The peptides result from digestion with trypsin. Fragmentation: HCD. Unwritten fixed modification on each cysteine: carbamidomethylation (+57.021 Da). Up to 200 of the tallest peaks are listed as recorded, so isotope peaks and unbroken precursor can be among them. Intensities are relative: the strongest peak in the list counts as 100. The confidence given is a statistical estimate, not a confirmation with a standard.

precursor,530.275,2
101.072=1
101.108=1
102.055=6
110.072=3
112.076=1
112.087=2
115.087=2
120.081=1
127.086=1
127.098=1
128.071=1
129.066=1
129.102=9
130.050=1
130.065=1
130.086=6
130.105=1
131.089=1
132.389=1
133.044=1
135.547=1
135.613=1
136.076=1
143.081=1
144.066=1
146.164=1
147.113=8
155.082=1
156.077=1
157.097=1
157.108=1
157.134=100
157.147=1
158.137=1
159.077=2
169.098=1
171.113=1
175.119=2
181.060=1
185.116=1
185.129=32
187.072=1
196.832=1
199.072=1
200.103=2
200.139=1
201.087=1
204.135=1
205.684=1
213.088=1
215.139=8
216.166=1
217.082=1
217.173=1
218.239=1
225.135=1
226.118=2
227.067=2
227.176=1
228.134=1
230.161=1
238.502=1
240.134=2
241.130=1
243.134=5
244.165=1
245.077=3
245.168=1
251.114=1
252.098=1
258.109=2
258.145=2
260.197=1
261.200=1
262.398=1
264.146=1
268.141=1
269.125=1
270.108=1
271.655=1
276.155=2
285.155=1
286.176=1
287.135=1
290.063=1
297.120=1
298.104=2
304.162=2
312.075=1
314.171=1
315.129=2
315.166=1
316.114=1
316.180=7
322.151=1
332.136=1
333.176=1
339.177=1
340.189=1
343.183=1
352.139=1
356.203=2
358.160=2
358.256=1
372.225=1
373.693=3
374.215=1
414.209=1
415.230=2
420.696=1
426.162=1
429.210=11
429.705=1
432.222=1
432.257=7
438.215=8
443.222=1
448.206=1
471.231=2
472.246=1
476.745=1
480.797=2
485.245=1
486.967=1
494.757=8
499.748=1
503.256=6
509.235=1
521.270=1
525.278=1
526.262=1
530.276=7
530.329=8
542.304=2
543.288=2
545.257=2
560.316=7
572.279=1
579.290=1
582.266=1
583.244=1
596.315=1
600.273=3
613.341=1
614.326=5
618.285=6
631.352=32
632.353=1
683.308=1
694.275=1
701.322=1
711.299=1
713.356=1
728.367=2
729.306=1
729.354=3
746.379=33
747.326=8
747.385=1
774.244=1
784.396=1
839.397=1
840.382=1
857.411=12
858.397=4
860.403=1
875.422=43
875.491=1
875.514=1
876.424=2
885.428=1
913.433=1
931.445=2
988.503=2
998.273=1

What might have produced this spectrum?
ALEDAQREK
Match probability: 0.99

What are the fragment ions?
imm. Q (101.072), imm. K (101.108), imm. E (102.055), imm. R-NH3 (112.087), y1-H2O (129.102), y1-NH3 (130.086), y1-NH3 isotope (131.089), y1 (147.113), a2 (157.134), a2 isotope (158.137), int DA-CO (159.077), b2 (185.129), int DA (187.072), int AQ (200.103), int LE-CO (215.139), int ED-CO (217.082), int ED-H2O (227.067), int LE (243.134), int ED (245.077), y2-H2O (258.145), y4-H2O 2+ (271.655), y2 (276.155), a3 (286.176), int EDA-H2O (298.104), b3 (314.171), int DAQ (315.129), int EDA (316.114), y5 2+ (316.180), int AQR (356.203), int LED (358.160), y6 2+ (373.693), int QRE (414.209), y3-NH3 (415.230), y7-H2O 2+ (429.210), y7-NH3 2+ (429.705), y3 (432.257), y7 2+ (438.215), int DAQR (471.231), int AQRE (485.245), y8 2+ (494.757), parent-H2O 2+ (521.270), parent 2+ (530.276), y4-H2O (542.304), y4-NH3 (543.288), y4 (560.316), y5-H2O (613.341), y5-NH3 (614.326), y5 (631.352), y5 isotope (632.353), y6-H2O (728.367), y6-NH3 (729.354), y6 (746.379), y6 isotope (747.385), b7 (784.396), y7-H2O (857.411), y7-NH3 (858.397), y7 (875.422), y7 isotope (876.424), b8 (913.433), y8 (988.503)

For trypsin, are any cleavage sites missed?
The peptide has 1, after R7.

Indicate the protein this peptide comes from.
Early endosome antigen 1 (Eea1, Q8BL66), residues 1104 to 1112.

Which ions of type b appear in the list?
b2, b3, b7 and b8.